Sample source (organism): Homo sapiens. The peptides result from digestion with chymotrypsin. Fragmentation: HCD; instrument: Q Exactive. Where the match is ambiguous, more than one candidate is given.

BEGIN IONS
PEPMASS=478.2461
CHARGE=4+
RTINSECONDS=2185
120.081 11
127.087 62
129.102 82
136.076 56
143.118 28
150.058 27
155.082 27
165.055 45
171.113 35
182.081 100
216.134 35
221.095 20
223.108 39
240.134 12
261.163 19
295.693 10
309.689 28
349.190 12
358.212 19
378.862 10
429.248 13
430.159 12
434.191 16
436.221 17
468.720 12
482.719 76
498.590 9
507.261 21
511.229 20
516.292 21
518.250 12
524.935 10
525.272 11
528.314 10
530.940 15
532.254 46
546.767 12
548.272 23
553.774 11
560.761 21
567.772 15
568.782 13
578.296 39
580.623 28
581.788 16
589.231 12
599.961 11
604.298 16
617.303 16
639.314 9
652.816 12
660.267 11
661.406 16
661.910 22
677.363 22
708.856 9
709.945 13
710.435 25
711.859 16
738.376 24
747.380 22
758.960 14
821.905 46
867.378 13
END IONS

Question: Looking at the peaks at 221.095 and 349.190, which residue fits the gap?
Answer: The interval measures 128.095 and matches lysine (K), residue mass 128.095.

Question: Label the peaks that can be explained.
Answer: 150.058 [y1 +M]; 221.095 [y2 +A]; 349.190 [y3 +K]; 436.221 [y4 +S]; 507.261 [y5 +A]; 578.296 [y6 +A]; 677.363 [y7 +V]; 708.856 [y13^2+]; 821.905 [y15^2+ +PE]; 548.272 [y15^3+]; 580.623 [y16^3+ +P]; 171.113 [b2 +LG]; 567.772 [b10^2+]; 617.303 [b11^2+ +V]; 143.118 [a2]

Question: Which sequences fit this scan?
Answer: {"LGPPESMREHVVAASKAM": "99%"}

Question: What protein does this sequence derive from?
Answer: Eukaryotic translation initiation factor 3 subunit C-like protein (EIF3CL, B5ME19), residues 728 to 745; number of other genes with the same peptide: 1.

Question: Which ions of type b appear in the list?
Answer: b2, b10 and b11.

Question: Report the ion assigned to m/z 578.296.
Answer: Identity of m/z 578.296: y6 - the last 6 residues (AASKAM), charge 1+.

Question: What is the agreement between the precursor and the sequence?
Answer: Calculated m/z: 478.2460; error: +0.2 ppm.